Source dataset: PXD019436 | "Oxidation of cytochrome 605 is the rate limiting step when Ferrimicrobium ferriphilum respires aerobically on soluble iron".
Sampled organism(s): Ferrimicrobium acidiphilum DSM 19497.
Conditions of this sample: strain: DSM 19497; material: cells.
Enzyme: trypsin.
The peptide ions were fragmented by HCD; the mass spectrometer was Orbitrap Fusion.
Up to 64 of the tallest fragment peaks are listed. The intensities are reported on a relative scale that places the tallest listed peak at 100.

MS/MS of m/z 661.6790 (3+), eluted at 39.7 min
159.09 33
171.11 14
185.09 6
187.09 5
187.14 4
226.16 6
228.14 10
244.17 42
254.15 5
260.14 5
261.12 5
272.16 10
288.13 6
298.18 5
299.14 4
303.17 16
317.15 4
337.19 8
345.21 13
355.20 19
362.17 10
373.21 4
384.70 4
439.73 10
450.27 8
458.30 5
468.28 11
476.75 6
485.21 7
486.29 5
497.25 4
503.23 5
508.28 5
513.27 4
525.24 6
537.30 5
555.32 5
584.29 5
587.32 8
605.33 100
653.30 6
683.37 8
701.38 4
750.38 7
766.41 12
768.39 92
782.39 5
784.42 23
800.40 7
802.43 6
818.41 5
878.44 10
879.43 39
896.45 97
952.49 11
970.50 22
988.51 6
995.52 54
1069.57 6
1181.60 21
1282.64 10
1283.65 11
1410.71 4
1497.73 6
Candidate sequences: {"GLTTLSGATWVQYPYTPK": "near certain"}
Formula: C93H139N21O27
Monoisotopic mass: 1982.0149 Da
Share of listed intensity explained: 87%
Cleavages seen: 14 of 17
Order not fixed by the main ion series: G1-L2, G7-A8, P17-K18
Fragment ions: 244.17 = y2, 345.21 = y3, 508.28 = y4, 605.33 = y5, 303.17 = y5++, 768.39 = y6, 384.70 = y6++, 896.45 = y7, 995.52 = y8, 1181.60 = y9, 1282.64 = y10, 1410.71 = y12, 1497.73 = y13, 171.11 = b2, 272.16 = b3, 373.21 = b4, 486.29 = b5, 701.38 = b8, 802.43 = b9, 988.51 = b10, 226.16 = y2-H2O, 587.32 = y5-H2O, 750.38 = y6-H2O, 878.44 = y7-H2O, 879.43 = y7-NH3, 439.73 = y7-H2O++, 254.15 = b3-H2O, 355.20 = b4-H2O, 468.28 = b5-H2O, 555.32 = b6-H2O, 683.37 = b8-H2O, 784.42 = b9-H2O, 970.50 = b10-H2O, 1069.57 = b11-H2O, 458.30 = a5, 228.14 = internal-VQ, 260.14 = internal-TW-CO, 261.12 = internal-YP, 288.13 = internal-TW, 317.15 = internal-SGAT, 362.17 = internal-PYT, 525.24 = internal-YPYT, 159.09 = imm. W, 1283.65 = y10 isotope